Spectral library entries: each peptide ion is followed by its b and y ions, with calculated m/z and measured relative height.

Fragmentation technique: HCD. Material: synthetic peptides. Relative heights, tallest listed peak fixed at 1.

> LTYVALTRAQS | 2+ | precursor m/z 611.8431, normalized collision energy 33
(215.1390 0.210) <b2>
(234.1084 0.020) <y2>
(378.2024 0.110) <b3>
(461.2467 0.100) <y4>
(477.2708 0.040) <b4>
(548.3079 0.030) <b5>
(562.2944 0.280) <y5>
(675.3784 0.380) <y6>
(746.4155 1.000) <y7>
(845.4839 0.360) <y8>
(918.5407 0.030) <b8>
(989.5778 0.020) <b9>
(1008.5472 0.280) <y9>
(1109.5950 0.060) <y10>

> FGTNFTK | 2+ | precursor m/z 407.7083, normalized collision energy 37
(147.1128 0.570) <y1>
(205.0972 0.370) <b2>
(248.1605 1.000) <y2>
(395.2289 0.610) <y3>
(420.1878 0.160) <b4>
(509.2718 0.240) <y4>
(610.3195 0.190) <y5>
(667.3409 0.630) <y6>

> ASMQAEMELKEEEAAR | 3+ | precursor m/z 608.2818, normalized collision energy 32
(159.0764 0.130) <b2>
(175.1190 0.080) <y1>
(246.1561 0.030) <y2>
(317.1932 0.100) <y3>
(416.7116 0.080) <y7++>
(418.1755 0.040) <b4>
(446.2358 0.120) <y4>
(473.2536 0.110) <y8++>
(537.7749 0.060) <y9++>
(575.2784 0.200) <y5>
(603.2952 0.280) <y10++>
(667.8165 0.260) <y11++>
(703.3350 1.000) <y12++>
(704.3210 0.510) <y6>
(767.3643 0.420) <y13++>
(832.4159 0.360) <y7>
(832.8846 0.260) <y14++>
(876.4006 0.120) <y15++>
(945.5000 0.260) <y8>
(1074.5426 0.140) <y9>
(1205.5830 0.110) <y10>
(1334.6256 0.060) <y11>
(1405.6627 0.050) <y12>

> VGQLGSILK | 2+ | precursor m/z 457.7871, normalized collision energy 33
(147.1128 0.737) <y1>
(157.0972 0.263) <b2>
(260.1969 0.447) <y2>
(285.1557 0.368) <b3>
(373.2809 0.132) <y3>
(379.7422 0.026) <y7++>
(398.2398 0.079) <b4>
(455.2613 0.105) <b5>
(460.3130 0.105) <y4>
(517.3344 0.763) <y5>
(630.4185 0.658) <y6>
(758.4771 0.132) <y7>
(815.4985 1.000) <y8>

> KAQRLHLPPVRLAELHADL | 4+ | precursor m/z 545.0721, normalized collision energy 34
(110.0708 1.000) <imm(H)>
(132.1019 0.280) <y1>
(200.1394 0.021) <b2>
(247.1288 0.151) <y2>
(318.1660 0.021) <y3>
(367.7246 0.204) <b6++>
(424.2667 0.237) <b7++>
(444.2541 0.065) <y12+++>
(455.2249 0.054) <y4>
(472.7931 0.021) <b8++>
(537.3265 0.108) <b14+++>
(568.3090 0.021) <y5>
(575.0212 0.161) <b15+++>
(617.3511 0.086) <y11++>
(620.7075 0.021) <b16+++>
(644.3865 0.011) <b17+++>
(660.0497 0.032) <y17+++>
(665.8775 0.161) <y12++>
(682.7288 0.032) <b18+++>
(683.7287 0.097) <y18+++>
(722.4196 0.011) <y13++>
(734.4420 0.054) <b6>
(805.4861 0.215) <b14++>
(847.5261 0.065) <b7>
(862.0281 0.129) <b15++>

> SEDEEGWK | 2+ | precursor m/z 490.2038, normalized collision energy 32
(147.1128 0.400) <y1>
(217.0819 0.440) <b2>
(332.1089 0.090) <b3>
(333.1921 0.160) <y2>
(382.1665 0.020) <y6++>
(390.2136 0.280) <y3>
(519.2562 0.190) <y4>
(648.2988 0.210) <y5>
(763.3257 1.000) <y6>
(892.3683 0.090) <y7>

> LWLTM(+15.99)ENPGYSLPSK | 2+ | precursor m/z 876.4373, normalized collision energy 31
(147.1128 0.090) <y1>
(234.1448 0.130) <y2>
(300.1707 1.000) <b2>
(331.1976 0.970) <y3>
(413.2547 0.100) <b3>
(444.2816 0.140) <y4>
(514.3024 0.050) <b4>
(531.3137 0.210) <y5>
(619.7897 0.010) <y11++>
(661.3378 0.020) <b5>
(670.3135 0.050) <y12++>
(694.3770 0.080) <y6>
(726.8556 0.030) <y13++>
(751.3985 0.100) <y7>
(790.3804 0.040) <b6>
(819.8953 0.030) <y14++>
(848.4512 0.780) <y8>
(904.4233 0.060) <b7>
(962.4942 0.240) <y9>
(1091.5367 0.200) <y10>
(1238.5721 0.150) <y11>
(1339.6199 0.310) <y12>
(1452.7039 0.160) <y13>

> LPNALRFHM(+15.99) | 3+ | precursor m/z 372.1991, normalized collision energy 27
(166.0532 0.200) <y1>
(211.1441 0.020) <b2>
(303.1122 0.050) <y2>
(360.1865 0.010) <y5++>
(395.7051 0.060) <y6++>
(396.2242 0.070) <b4>
(450.1806 0.020) <y3>
(452.7265 0.320) <y7++>
(501.2529 1.000) <y8++>
(606.2817 0.060) <y4>
(719.3657 0.090) <y5>
(790.4028 0.160) <y6>
(904.4458 0.170) <y7>

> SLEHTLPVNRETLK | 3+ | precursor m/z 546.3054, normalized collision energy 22
(147.1128 0.259) <y1>
(201.1234 0.535) <b2>
(260.1969 0.034) <y2>
(330.1660 0.172) <b3>
(361.2445 0.052) <y3>
(389.7083 0.052) <b7++>
(467.2249 0.155) <b4>
(478.7798 0.207) <y8++>
(535.3218 0.190) <y9++>
(585.8457 0.707) <y10++>
(638.8359 0.121) <b11++>
(654.3751 1.000) <y11++>
(681.3566 0.069) <b6>
(689.3597 0.138) <b12++>
(718.8964 0.983) <y12++>
(745.9017 0.466) <b13++>
(956.5524 0.034) <y8>

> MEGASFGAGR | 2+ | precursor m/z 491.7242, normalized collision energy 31
(175.1190 0.040) <y1>
(232.1404 0.020) <y2>
(261.0904 0.260) <b2>
(303.1775 0.030) <y3>
(318.1118 0.180) <b3>
(360.1990 0.190) <y4>
(389.1489 0.010) <b4>
(507.2674 0.160) <y5>
(594.2994 0.370) <y6>
(665.3365 0.090) <y7>
(722.3580 1.000) <y8>
(851.4006 0.290) <y9>

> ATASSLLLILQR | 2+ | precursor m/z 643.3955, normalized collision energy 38
(173.0921 0.330) <b2>
(175.1190 0.350) <y1>
(244.1292 0.030) <b3>
(303.1775 0.220) <y2>
(331.1612 0.040) <b4>
(416.2616 0.450) <y3>
(418.1932 0.020) <b5>
(529.3456 0.630) <y4>
(531.2773 0.030) <b6>
(642.4297 0.990) <y5>
(644.3614 0.020) <b7>
(755.5138 1.000) <y6>
(868.5978 0.420) <y7>
(955.6299 0.490) <y8>
(1042.6619 0.550) <y9>
(1113.6990 0.380) <y10>

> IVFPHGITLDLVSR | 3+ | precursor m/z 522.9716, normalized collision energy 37
(175.1190 0.120) <y1>
(213.1598 0.270) <b2>
(262.1510 0.120) <y2>
(326.1843 0.020) <b6++>
(360.2282 0.020) <b3>
(361.2194 0.200) <y3>
(457.2809 0.020) <b4>
(474.3035 0.490) <y4>
(547.3057 0.060) <b10++>
(555.8170 1.000) <y10++>
(589.3304 0.360) <y5>
(604.3433 0.180) <y11++>
(651.3613 0.040) <b6>
(677.8775 0.060) <y12++>
(702.4145 0.150) <y6>
(727.4117 0.020) <y13++>
(764.4454 0.020) <b7>
(803.4622 0.400) <y7>
(865.4930 0.020) <b8>
(916.5462 0.200) <y8>
(973.5677 0.770) <y9>
(1093.6040 0.030) <b10>
(1110.6266 0.210) <y10>
(1207.6793 0.070) <y11>

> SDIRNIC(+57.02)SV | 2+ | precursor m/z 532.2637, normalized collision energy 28
(118.0863 0.260) <y1>
(203.0663 0.140) <b2>
(205.1183 0.920) <y2>
(293.6508 0.020) <b5++>
(316.1503 0.030) <b3>
(350.1928 0.150) <b6++>
(365.1489 0.310) <y3>
(430.2082 0.070) <b7++>
(472.2514 0.080) <b4>
(473.7242 0.050) <b8++>
(586.2944 0.240) <b5>
(699.3784 1.000) <b6>
(748.3770 0.140) <y6>
(859.4091 0.930) <b7>
(861.4611 0.130) <y7>
(946.4411 0.400) <b8>
(976.4880 0.020) <y8>

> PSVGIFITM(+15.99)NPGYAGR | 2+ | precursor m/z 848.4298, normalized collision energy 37
(175.1190 0.182) <y1>
(185.0921 0.886) <b2>
(232.1404 0.114) <y2>
(284.1605 0.250) <b3>
(303.1775 0.170) <y3>
(341.1819 1.000) <b4>
(454.2660 0.182) <b5>
(466.2408 0.080) <y4>
(523.2623 0.080) <y5>
(601.3344 0.114) <b6>
(620.3151 0.727) <y6>
(714.4185 0.011) <b7>
(734.3580 0.295) <y7>
(881.3934 0.080) <y8>
(982.4411 0.227) <y9>
(1095.5251 0.125) <y10>
(1242.5936 0.193) <y11>
(1355.6776 0.011) <y12>
(1412.6991 0.068) <y13>
(1511.7675 0.011) <y14>